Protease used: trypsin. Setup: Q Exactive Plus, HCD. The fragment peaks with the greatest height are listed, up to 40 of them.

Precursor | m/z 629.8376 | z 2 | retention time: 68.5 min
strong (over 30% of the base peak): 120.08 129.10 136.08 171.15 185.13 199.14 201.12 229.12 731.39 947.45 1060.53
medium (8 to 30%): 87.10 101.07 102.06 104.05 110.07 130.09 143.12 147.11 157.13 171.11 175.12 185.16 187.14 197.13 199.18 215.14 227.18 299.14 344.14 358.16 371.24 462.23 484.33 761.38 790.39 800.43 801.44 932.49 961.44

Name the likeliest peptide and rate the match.
VVIGEGELWEK
ID confidence: near certain, 99%

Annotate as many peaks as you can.
y1 = 147.11, y3 = 462.23, y6 = 761.38, y8 = 947.45, y9 = 1060.53, b2 = 199.14, y1-H2O = 129.10, y1-NH3 = 130.09, a2 = 171.15, immonium E = 102.06
Apparently also in the isolation window: DLDINSDIPVR (2+, m/z 628.83): y1 = 175.12, b2 = 229.12, b3 = 344.14, y3 = 371.24, y4 = 484.33, y7 = 800.43